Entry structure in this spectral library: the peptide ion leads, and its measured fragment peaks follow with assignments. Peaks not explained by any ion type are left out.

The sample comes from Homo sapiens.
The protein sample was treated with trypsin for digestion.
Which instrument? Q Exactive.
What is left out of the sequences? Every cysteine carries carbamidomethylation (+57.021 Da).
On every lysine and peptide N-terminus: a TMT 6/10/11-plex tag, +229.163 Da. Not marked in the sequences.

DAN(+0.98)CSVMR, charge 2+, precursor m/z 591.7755
112.087[134] immonium R-NH3
133.043[89] immonium C(cam)
158.092[302] y1-NH3+
175.119[826] y1+
230.059[66] int CS-H2O
230.170[999] intact tag
248.070[105] int CS
289.132[278] y2-NH3+
306.158[126] y2+
317.202[891] a1+
329.127[171] int CSV-H2O
345.196[525] b1+
347.138[148] int CSV
388.238[154] a2+
416.233[208] b2+
492.259[58] y4+
531.260[777] b3+
634.282[57] y5-H2O+
635.263[76] y5-NH3+
652.289[915] y5+
663.295[100] a4+
691.290[297] b4+
760.312[203] b5-H2O+
767.317[107] y6+
778.321[402] b5+
838.351[359] y7+
849.395[158] a6+
877.390[125] b6+
Posterior probability: 99%

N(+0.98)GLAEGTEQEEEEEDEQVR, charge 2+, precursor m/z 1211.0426
158.092[117] y1-NH3+
175.118[458] y1+
230.169[475] intact tag
240.097[106] int EQ-H2O
245.075[64] int ED
257.160[83] y2-NH3+
258.108[67] int EQ
274.187[55] y2+
345.196[999] b1+
402.218[307] b2+
402.244[126] y3+
487.307[219] a3+
515.300[258] b3+
531.287[455] y4+
586.338[201] b4+
646.313[111] y5+
715.380[182] b5+
775.356[64] y6+
1002.493[118] b8+
2076.871[92] y18+
Posterior probability: 99%

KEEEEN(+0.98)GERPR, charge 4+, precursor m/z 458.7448
112.087[176] immonium R-NH3
158.092[248] y1-NH3+
175.119[999] y1+
214.639[101] y3++
230.170[638] intact tag
254.160[74] y2-H2O+
255.144[145] y2-NH3+
272.171[432] y2+
307.672[775] y5++
356.672[79] y6-NH3++
358.738[146] b2++
365.185[107] y6++
411.245[132] y3-NH3+
423.259[273] b3++
487.781[192] b4++
552.303[86] b5++
597.308[190] y5-NH3+
609.815[145] b6++
614.336[103] y5+
712.339[72] y6-NH3+
Posterior probability: 99%